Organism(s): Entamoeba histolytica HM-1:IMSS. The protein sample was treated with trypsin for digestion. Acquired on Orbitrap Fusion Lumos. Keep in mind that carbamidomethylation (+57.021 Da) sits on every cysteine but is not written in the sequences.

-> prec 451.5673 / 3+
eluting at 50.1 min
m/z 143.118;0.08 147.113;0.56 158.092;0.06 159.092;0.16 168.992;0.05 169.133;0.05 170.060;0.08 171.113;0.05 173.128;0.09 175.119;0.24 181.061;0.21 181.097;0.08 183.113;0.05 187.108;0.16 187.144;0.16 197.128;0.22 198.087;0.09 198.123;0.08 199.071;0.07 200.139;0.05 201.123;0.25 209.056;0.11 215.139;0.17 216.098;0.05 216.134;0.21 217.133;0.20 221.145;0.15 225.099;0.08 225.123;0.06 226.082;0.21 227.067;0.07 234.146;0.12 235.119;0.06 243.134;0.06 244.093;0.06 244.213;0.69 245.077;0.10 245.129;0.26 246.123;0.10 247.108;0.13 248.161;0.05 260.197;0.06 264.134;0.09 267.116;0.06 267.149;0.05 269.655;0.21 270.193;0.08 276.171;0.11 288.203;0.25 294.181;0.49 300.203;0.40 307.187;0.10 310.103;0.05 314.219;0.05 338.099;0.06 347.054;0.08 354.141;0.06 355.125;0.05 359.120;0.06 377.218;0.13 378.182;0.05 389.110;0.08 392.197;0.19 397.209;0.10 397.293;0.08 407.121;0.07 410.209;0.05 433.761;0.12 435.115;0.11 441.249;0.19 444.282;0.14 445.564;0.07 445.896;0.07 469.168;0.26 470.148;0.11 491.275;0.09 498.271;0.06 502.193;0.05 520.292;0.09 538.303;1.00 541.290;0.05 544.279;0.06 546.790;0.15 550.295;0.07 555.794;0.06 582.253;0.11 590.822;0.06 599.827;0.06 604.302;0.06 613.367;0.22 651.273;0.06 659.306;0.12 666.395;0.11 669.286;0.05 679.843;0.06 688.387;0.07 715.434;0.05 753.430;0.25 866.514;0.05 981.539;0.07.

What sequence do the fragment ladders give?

The precursor at m/z 451.5673, charge 3+, has a neutral mass of 1351.680 Da.

Take water plus a proton (19.018) as the start and read the y series from the C-terminus:
y1 147.113: +128.095 = K
y2 294.181: +147.068 = F
y3 441.249: +147.068 = F
y4 538.303: +97.054 = P
y5 666.395: +128.092 = K
y6 753.430: +87.035 = S
y7 866.514: +113.084 = L/I
y8 981.539: +115.025 = D
The last y ion falls 371.15 short of MH+, which corresponds to a gap (residues unknown)

These singly charged ions give only part of the sequence: (371.15 Da)DLSKPFFK. L stands for leucine or isoleucine, which have the same mass.

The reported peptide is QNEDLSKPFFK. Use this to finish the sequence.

- QNE: calculated 371.144, observed 371.15
Peptide mass: 1351.677 Da (calculated).

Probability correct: 0.99
Annotation:
mz,ion
147.11,y1
225.10,b2-H2O
226.08,b2-NH3
269.66,y4^2
276.17,y2-H2O
294.18,y2
354.14,b3-H2O
355.13,b3-NH3
359.12,int NED
377.22,y6^2
392.20,int PFF
433.76,y7^2
441.25,y3
445.56,prec-H2O^3
445.90,prec-NH3^3
469.17,b4-H2O
470.15,b4-NH3
491.28,y8^2
520.29,y4-H2O
538.30,y4
546.79,y9-H2O^2
555.79,y9^2
582.25,b5-H2O
604.30,y10-NH3^2
666.40,y5
669.29,b6-H2O
753.43,y6
866.51,y7
981.54,y8